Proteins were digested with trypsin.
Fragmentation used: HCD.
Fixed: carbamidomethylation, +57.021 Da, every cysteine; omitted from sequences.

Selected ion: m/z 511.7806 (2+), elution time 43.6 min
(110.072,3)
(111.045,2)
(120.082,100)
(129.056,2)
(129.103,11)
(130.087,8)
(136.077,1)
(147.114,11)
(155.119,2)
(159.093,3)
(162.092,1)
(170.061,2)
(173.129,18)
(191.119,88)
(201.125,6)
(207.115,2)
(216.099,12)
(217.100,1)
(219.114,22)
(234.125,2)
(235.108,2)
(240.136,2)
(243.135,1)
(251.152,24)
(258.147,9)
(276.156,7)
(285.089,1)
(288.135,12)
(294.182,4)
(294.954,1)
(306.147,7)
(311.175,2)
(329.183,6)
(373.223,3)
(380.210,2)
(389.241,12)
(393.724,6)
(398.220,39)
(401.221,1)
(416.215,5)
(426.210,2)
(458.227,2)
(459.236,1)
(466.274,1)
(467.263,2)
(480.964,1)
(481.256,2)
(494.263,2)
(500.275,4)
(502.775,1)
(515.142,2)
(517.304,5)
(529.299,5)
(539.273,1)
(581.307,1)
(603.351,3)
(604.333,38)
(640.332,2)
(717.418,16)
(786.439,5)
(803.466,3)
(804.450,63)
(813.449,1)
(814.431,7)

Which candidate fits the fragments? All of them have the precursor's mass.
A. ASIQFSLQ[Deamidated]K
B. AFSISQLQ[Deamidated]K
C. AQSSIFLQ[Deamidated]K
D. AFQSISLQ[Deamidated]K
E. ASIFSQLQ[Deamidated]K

Answer B: AFSISQLQ[Deamidated]K.

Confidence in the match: very strong
Annotation:
120.082 immonium F
129.103 y(1)-H2O+
130.087 y(1)-NH3+
147.114 y(1)+
173.129 int. SI-CO
191.119 a(2)+
201.125 int. SI
207.115 int. FS-CO
216.099 int. SQ
217.100 int. FS-H2O
219.114 b(2)+
235.108 int. FS
243.135 int. LQ[Deamidated]
258.147 y(2)-H2O+
276.156 y(2)+
288.135 b(3)-H2O+
306.147 b(3)+
311.175 int. ISQ-H2O
329.183 int. ISQ
389.241 y(3)+
393.724 y(7)-H2O++
401.221 b(4)-H2O+
416.215 int. SISQ
458.227 int. SQLQ[Deamidated]
467.263 y(8)-H2O++
500.275 y(4)-NH3+
502.775 p-H2O++
517.304 y(4)+
604.333 y(5)+
717.418 y(6)+
786.439 y(7)-H2O+
804.450 y(7)+